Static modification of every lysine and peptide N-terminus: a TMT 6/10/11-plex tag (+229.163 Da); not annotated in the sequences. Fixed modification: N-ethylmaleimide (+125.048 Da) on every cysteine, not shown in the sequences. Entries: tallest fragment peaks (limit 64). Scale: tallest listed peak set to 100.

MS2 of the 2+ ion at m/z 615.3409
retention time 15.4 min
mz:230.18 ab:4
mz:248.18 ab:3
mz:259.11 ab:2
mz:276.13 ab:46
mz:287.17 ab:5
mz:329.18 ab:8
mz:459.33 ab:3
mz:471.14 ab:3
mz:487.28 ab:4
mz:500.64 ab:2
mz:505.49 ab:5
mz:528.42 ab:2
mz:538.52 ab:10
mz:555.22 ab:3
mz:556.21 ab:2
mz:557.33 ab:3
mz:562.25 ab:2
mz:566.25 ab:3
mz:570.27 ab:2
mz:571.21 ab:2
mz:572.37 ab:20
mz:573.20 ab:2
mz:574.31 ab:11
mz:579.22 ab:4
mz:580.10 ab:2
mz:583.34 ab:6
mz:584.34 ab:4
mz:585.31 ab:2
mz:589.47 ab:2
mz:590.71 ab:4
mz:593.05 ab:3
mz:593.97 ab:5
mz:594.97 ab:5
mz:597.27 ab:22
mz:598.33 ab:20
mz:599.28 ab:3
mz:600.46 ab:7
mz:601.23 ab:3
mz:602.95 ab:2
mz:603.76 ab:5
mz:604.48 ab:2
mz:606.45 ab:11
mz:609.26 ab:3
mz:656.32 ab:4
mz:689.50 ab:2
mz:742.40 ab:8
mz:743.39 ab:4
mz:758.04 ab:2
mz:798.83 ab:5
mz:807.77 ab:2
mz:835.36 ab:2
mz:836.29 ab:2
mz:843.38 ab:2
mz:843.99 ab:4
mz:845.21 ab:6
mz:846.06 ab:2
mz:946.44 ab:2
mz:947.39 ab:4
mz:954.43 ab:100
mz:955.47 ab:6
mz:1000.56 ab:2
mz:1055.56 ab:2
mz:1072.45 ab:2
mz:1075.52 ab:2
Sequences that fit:
- SGLSPAPDTR [high, 99%]
Chemical formula: C49[13C]4H89N14[15N]O18; Mass error: +4.7 ppm; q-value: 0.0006; Protein match: Sialoadhesin (Siglec1, Q62230)
Peak identities:
mz:230.18 ab:4 = ?
mz:248.18 ab:3 = ?
mz:259.11 ab:2 = y2-NH3
mz:276.13 ab:46 = y2
mz:287.17 ab:5 = ?
mz:329.18 ab:8 = ?
mz:459.33 ab:3 = a3
mz:471.14 ab:3 = y4-NH3
mz:487.28 ab:4 = b3
mz:500.64 ab:2 = ?
mz:505.49 ab:5 = ?
mz:528.42 ab:2 = ?
mz:538.52 ab:10 = ?
mz:555.22 ab:3 = ?
mz:556.21 ab:2 = ?
mz:557.33 ab:3 = ?
mz:562.25 ab:2 = ?
mz:566.25 ab:3 = ?
mz:570.27 ab:2 = ?
mz:571.21 ab:2 = ?
mz:572.37 ab:20 = ?
mz:573.20 ab:2 = ?
mz:574.31 ab:11 = b4
mz:579.22 ab:4 = ?
mz:580.10 ab:2 = ?
mz:583.34 ab:6 = ?
mz:584.34 ab:4 = ?
mz:585.31 ab:2 = ?
mz:589.47 ab:2 = ?
mz:590.71 ab:4 = ?
mz:593.05 ab:3 = ?
mz:593.97 ab:5 = ?
mz:594.97 ab:5 = ?
mz:597.27 ab:22 = ?
mz:598.33 ab:20 = ?
mz:599.28 ab:3 = ?
mz:600.46 ab:7 = ?
mz:601.23 ab:3 = ?
mz:602.95 ab:2 = ?
mz:603.76 ab:5 = ?
mz:604.48 ab:2 = ?
mz:606.45 ab:11 = parent-H2O++
mz:609.26 ab:3 = ?
mz:656.32 ab:4 = y6
mz:689.50 ab:2 = ?
mz:742.40 ab:8 = b6
mz:743.39 ab:4 = ?
mz:758.04 ab:2 = ?
mz:798.83 ab:5 = ?
mz:807.77 ab:2 = ?
mz:835.36 ab:2 = ?
mz:836.29 ab:2 = ?
mz:843.38 ab:2 = ?
mz:843.99 ab:4 = ?
mz:845.21 ab:6 = ?
mz:846.06 ab:2 = ?
mz:946.44 ab:2 = ?
mz:947.39 ab:4 = ?
mz:954.43 ab:100 = b8
mz:955.47 ab:6 = b8 isotope
mz:1000.56 ab:2 = ?
mz:1055.56 ab:2 = b9
mz:1072.45 ab:2 = ?
mz:1075.52 ab:2 = ?

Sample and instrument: Origin (species): Mus musculus. The protease used was trypsin. Fragmentation by CID; spectra measured on LTQ Orbitrap Velos. Fragment masses are of low resolution, good to about 0.5 m/z.